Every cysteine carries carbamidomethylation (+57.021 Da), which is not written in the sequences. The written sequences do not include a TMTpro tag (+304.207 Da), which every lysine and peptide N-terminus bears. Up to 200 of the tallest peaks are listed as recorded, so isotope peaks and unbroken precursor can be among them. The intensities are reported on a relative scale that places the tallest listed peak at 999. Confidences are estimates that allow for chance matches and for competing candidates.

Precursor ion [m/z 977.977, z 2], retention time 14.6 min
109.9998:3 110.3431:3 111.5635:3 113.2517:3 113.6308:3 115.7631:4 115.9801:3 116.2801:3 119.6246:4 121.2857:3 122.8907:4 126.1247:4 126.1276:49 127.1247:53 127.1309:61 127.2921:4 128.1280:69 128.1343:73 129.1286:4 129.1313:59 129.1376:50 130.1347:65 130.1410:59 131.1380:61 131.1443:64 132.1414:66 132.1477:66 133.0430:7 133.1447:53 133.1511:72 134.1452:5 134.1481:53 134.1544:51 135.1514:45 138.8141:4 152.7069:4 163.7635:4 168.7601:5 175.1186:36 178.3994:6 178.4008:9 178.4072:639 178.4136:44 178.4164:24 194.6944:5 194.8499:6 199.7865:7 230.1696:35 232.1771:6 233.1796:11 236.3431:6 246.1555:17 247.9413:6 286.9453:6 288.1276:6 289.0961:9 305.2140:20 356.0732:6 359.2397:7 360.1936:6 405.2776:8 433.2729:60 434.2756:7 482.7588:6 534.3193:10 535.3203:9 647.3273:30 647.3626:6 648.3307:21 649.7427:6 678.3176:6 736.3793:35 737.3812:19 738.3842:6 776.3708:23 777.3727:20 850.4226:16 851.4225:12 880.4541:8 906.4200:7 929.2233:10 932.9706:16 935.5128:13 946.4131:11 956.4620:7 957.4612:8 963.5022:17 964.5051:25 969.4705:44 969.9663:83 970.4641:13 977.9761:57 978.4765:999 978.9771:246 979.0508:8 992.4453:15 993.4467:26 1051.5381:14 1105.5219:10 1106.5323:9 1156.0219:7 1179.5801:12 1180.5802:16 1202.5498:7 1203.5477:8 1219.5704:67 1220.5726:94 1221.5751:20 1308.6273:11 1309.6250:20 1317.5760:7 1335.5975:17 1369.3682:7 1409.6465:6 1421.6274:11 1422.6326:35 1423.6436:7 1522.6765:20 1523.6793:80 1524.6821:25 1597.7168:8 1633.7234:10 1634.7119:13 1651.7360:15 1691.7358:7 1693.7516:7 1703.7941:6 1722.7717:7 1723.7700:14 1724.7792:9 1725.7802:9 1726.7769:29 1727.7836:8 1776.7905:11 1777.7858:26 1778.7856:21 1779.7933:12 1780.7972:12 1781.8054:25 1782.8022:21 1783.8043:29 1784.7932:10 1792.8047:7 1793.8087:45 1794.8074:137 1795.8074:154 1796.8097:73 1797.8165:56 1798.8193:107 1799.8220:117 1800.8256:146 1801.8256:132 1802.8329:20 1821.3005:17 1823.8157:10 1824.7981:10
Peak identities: 126.12 (tag reporter), 126.13 (tag reporter), 127.12 (tag reporter), 127.13 (tag reporter), 128.13 (tag reporter), 128.13 (tag reporter), 129.13 (tag reporter), 129.13 (tag reporter), 129.14 (tag reporter), 130.13 (tag reporter), 130.14 (tag reporter), 131.14 (tag reporter), 131.14 (tag reporter), 132.14 (tag reporter), 132.15 (tag reporter), 133.04 (immonium C(cam)), 133.14 (tag reporter), 133.15 (tag reporter), 134.15 (tag reporter), 134.15 (tag reporter), 134.15 (tag reporter), 135.15 (tag reporter), 175.12 (y1), 246.16 (y2), 305.21 (whole tag), 359.24 (y3), 405.28 (a1), 433.27 (b1), 434.28 (b1 M+1), 534.32 (b2), 647.33 (y5), 648.33 (y5 M+1), 736.38 (b4), 737.38 (b4 M+1), 738.38 (b4 M+2), 776.37 (y6), 777.37 (y6 M+1), 850.42 (b5), 851.42 (b5 M+1), 935.51 (a6), 963.50 (b6), 969.47 (precursor-NH3++), 969.97 (precursor-NH3++ M+1), 970.46 (precursor-NH3++ M+2), 977.98 (precursor++), 992.45 (y8), 1105.52 (y9), 1106.53 (y9 M+1), 1179.58 (b8), 1180.58 (b8 M+1), 1202.55 (y10-NH3), 1203.55 (y10-NH3 M+1), 1219.57 (y10), 1220.57 (y10 M+1), 1221.58 (y10 M+2), 1308.63 (b9), 1317.58 (y11-NH3), 1421.63 (y12), 1522.68 (y13)
Plausible peptides:
* QTSDNLSEECQLAR	0.99
Modifications: only the fixed ones
Calculated mass: 1953.9387 Da
Share of listed intensity explained: 34%
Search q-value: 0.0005
Protein match: Aftiphilin (AFTPH, Q6ULP2)

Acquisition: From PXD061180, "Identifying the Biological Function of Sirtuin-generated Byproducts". Sample from Homo sapiens. Sample conditions: strain: HCT116; material: cell lysate; extract: soluble fraction after 48-58 °C heat gradient; multiplexed treatments: water control, O-acetyl-ADP-ribose, ADP-ribose, nicotinamide, NAD, AMP (1 mM each). The peptides come from proteins digested with trypsin. Measured on Orbitrap Fusion Lumos (HCD).